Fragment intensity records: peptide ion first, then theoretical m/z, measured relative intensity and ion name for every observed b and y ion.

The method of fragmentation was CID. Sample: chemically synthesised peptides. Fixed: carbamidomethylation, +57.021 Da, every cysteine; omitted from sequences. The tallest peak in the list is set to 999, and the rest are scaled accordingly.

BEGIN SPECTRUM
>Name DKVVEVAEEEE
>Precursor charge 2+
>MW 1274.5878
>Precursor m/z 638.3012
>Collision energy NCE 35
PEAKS
1. 670.377 [999] (b6)
2. 606.225 [869] (y5)
3. 834.336 [450] (y7)
4. 442.266 [380] (b4)
5. 741.414 [380] (b7)
6. 705.294 [280] (y6)
7. 571.309 [270] (b5)
8. 870.457 [260] (b8)
9. 535.188 [240] (y4)
10. 1128.542 [230] (b10)
11. 564.775 [210] (b10(2+))
12. 999.499 [190] (b9)
13. 406.146 [90] (y3)
14. 1032.473 [70] (y9)
15. 933.405 [60] (y8)
16. 277.103 [50] (y2)
17. 343.198 [40] (b3)
18. 244.129 [20] (b2)
19. 500.253 [20] (b9(2+))
20. 580.788 [20] (y10(2+))
21. 371.211 [10] (b7(2+))
END SPECTRUM

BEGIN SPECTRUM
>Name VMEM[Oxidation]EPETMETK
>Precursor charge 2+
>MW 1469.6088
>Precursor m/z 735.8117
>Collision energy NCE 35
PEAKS
1. 835.387 [999] (y7)
2. 686.277 [361] (y11(2+))
3. 620.757 [319] (y10(2+))
4. 964.429 [287] (y8)
5. 636.237 [276] (b5)
6. 1111.465 [276] (y9)
7. 1240.507 [255] (y10)
8. 609.291 [202] (y5)
9. 508.244 [138] (y4)
10. 1094.420 [138] (b9)
11. 1223.463 [128] (b10)
12. 377.203 [117] (y3)
13. 507.194 [85] (b4)
14. 862.332 [85] (b7)
15. 248.160 [74] (y2)
16. 360.159 [64] (b3)
17. 963.380 [64] (b8)
18. 1324.510 [53] (b11)
19. 231.116 [42] (b2)
20. 418.197 [32] (y7(2+))
21. 556.236 [32] (y9(2+))
22. 369.671 [21] (y6(2+))
END SPECTRUM

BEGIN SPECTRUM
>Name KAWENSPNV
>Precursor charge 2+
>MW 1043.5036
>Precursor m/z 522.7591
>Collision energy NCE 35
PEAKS
1. 716.336 [999] (b6)
2. 329.182 [908] (y3)
3. 464.220 [726] (b8(2+))
4. 416.214 [636] (y4)
5. 927.432 [484] (b8)
6. 629.304 [394] (b5)
7. 386.219 [303] (b3)
8. 659.299 [212] (y6)
9. 845.379 [121] (y7)
10. 232.129 [91] (y2)
11. 813.389 [91] (b7)
12. 200.139 [61] (b2)
13. 530.257 [61] (y5)
14. 407.198 [30] (b7(2+))
END SPECTRUM

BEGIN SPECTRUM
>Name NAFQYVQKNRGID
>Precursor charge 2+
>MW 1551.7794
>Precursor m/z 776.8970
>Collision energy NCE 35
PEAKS
1. 710.378 [999] (b12(2+))
2. 684.357 [967] (y11(2+))
3. 719.875 [709] (y12(2+))
4. 702.389 [516] (y6)
5. 1092.580 [483] (y9)
6. 1093.542 [483] (b9)
7. 625.325 [451] (b10(2+))
8. 830.448 [451] (y7)
9. 574.294 [419] (y5)
10. 929.516 [387] (y8)
11. 723.346 [354] (b6)
12. 624.278 [290] (b5)
13. 653.836 [290] (b11(2+))
14. 333.156 [258] (b3)
15. 460.251 [226] (y4)
16. 610.823 [226] (y10(2+))
17. 1220.638 [193] (y10)
18. 547.275 [161] (b9(2+))
19. 461.214 [97] (b4)
20. 1367.707 [64] (y11)
21. 851.405 [32] (b7)
22. 979.500 [32] (b8)
END SPECTRUM

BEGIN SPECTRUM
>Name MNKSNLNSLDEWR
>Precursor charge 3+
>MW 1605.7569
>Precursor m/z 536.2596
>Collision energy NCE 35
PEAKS
1. 605.268 [999] (y4)
2. 738.365 [739] (y12(2+))
3. 805.384 [320] (y6)
4. 718.352 [300] (y5)
5. 681.344 [280] (y11(2+))
6. 361.198 [240] (y2)
7. 490.241 [190] (y3)
8. 688.345 [170] (b6)
9. 445.213 [150] (b8(2+))
10. 460.217 [150] (y7(2+))
11. 559.269 [130] (b10(2+))
12. 401.697 [120] (b7(2+))
13. 246.091 [100] (b2)
14. 501.755 [100] (b9(2+))
15. 919.427 [100] (y7)
16. 344.676 [80] (b6(2+))
17. 623.790 [80] (b11(2+))
18. 802.388 [80] (b7)
19. 889.420 [80] (b8)
20. 359.680 [70] (y5(2+))
21. 403.196 [70] (y6(2+))
22. 461.218 [50] (b4)
23. 516.759 [50] (y8(2+))
24. 575.261 [50] (b5)
25. 288.134 [30] (b5(2+))
26. 303.138 [30] (y4(2+))
27. 374.186 [30] (b3)
28. 617.297 [30] (y10(2+))
29. 716.830 [30] (b12(2+))
30. 175.119 [20] (y1)
31. 245.624 [10] (y3(2+))
32. 573.781 [10] (y9(2+))
END SPECTRUM

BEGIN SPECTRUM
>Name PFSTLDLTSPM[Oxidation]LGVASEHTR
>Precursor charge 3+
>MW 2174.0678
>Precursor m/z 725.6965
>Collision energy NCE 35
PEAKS
1. 965.981 [999] (y18(2+))
2. 815.399 [819] (y15(2+))
3. 701.343 [699] (y13(2+))
4. 607.303 [599] (y11(2+))
5. 856.427 [420] (y8)
6. 700.337 [410] (y6)
7. 650.819 [370] (y12(2+))
8. 922.465 [270] (y17(2+))
9. 661.319 [260] (b6)
10. 629.300 [230] (y5)
11. 757.885 [220] (y14(2+))
12. 1039.515 [200] (y19(2+))
13. 871.941 [190] (y16(2+))
14. 774.403 [170] (b7)
15. 546.292 [160] (b5)
16. 875.451 [160] (b8)
17. 799.406 [130] (y7)
18. 950.461 [120] (b18(2+))
19. 245.128 [110] (b2)
20. 962.483 [110] (b9)
21. 969.511 [110] (y9)
22. 542.268 [90] (y4)
23. 413.226 [80] (y3)
24. 1000.985 [80] (b19(2+))
25. 1206.571 [80] (b11)
26. 276.167 [50] (y2)
27. 332.160 [50] (b3)
28. 433.208 [50] (b4)
29. 485.259 [50] (y9(2+))
30. 1213.599 [50] (y11)
31. 400.206 [40] (y7(2+))
32. 428.717 [40] (y8(2+))
33. 558.777 [40] (y10(2+))
34. 350.672 [30] (y6(2+))
35. 1376.677 [30] (b13)
36. 315.154 [20] (y5(2+))
37. 1059.536 [20] (b10)
38. 1300.631 [20] (y12)
39. 1319.655 [10] (b12)
END SPECTRUM

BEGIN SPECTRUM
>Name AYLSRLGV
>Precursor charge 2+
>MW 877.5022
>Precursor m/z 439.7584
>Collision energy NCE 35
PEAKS
1. 381.219 [999] (b7(2+))
2. 644.409 [809] (y6)
3. 761.430 [480] (b7)
4. 531.325 [390] (y5)
5. 235.108 [350] (b2)
6. 348.192 [170] (b3)
7. 322.708 [110] (y6(2+))
8. 266.166 [70] (y5(2+))
9. 591.325 [70] (b5)
10. 704.409 [70] (b6)
11. 404.240 [60] (y7(2+))
12. 288.192 [50] (y3)
13. 175.108 [30] (y2)
14. 444.293 [30] (y4)
END SPECTRUM